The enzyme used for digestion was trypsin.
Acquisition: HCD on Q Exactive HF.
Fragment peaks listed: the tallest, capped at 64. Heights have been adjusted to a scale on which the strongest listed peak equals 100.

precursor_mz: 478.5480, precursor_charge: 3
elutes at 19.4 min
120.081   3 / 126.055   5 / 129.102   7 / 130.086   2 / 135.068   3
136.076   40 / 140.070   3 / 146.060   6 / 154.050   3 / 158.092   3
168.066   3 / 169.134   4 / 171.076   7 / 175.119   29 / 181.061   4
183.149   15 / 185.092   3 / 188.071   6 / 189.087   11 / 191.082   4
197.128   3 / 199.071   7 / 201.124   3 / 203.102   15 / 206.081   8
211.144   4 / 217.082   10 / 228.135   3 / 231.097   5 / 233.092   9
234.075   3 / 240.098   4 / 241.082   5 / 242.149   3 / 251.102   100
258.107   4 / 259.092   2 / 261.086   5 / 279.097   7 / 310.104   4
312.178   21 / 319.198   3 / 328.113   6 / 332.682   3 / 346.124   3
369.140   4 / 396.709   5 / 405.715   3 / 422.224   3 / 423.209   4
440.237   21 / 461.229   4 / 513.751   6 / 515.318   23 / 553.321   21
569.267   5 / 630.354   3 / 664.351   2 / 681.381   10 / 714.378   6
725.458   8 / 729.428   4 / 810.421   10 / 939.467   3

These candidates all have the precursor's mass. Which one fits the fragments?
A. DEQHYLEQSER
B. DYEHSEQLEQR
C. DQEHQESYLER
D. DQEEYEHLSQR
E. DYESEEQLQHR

E.

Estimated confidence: very strong
Interpreted peaks: y1 +R at 175.119, y2 +H at 312.178, y3 +Q at 440.237, y4 +L at 553.321, y5 +Q at 681.381, y6 +E at 810.421, y6^2+ at 405.715, y7 +E at 939.467, y8^2+ +S at 513.751, b2 +DY at 279.097, y1-NH3 at 158.092, y3-H2O at 422.224, y3-NH3 at 423.209, y5-NH3 at 664.351, y5-NH3^2+ at 332.682, y6-H2O^2+ at 396.709, y7-H2O^2+ at 461.229, y9-H2O^2+ at 569.267, b2-H2O at 261.086, a2 at 251.102, int ES-CO at 189.087, int ES-H2O at 199.071, int ES at 217.082, int EE-CO at 231.097, int EQ-H2O at 240.098, int EE-H2O at 241.082, int QL at 242.149, int EQ at 258.107, int EE at 259.092, int ESE-H2O at 328.113, int ESE at 346.124, imm Y at 136.076